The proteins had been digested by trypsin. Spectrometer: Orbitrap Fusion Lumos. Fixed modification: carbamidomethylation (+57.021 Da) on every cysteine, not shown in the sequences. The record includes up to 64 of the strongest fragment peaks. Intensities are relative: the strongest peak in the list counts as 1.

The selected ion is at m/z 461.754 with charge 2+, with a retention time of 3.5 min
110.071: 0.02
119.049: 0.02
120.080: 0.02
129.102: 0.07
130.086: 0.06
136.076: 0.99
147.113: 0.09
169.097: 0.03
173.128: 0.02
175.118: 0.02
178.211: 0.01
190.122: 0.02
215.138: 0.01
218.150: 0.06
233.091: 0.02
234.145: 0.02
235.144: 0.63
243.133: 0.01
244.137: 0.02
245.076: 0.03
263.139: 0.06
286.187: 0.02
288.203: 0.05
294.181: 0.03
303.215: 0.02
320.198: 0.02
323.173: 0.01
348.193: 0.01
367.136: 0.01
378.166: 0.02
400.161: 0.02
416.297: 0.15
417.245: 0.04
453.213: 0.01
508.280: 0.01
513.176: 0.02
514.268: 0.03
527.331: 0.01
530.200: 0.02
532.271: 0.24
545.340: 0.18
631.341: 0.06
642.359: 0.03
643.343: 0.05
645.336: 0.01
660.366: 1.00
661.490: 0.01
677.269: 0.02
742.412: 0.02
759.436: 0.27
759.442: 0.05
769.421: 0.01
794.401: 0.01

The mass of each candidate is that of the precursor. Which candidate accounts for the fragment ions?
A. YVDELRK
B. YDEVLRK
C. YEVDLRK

(A)

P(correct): 0.99
Peak labels: 129.102 [y1-H2O], 130.086 [y1-NH3], 136.076 [immonium Y], 147.113 [y1], 215.138 [EL-CO internal], 235.144 [a2], 243.133 [EL internal], 245.076 [DE internal], 263.139 [b2], 286.187 [y2-NH3], 303.215 [y2], 378.166 [b3], 416.297 [y3], 527.331 [y4-H2O], 545.340 [y4], 642.359 [y5-H2O], 643.343 [y5-NH3], 660.366 [y5], 742.412 [y6-NH3], 759.436 [y6]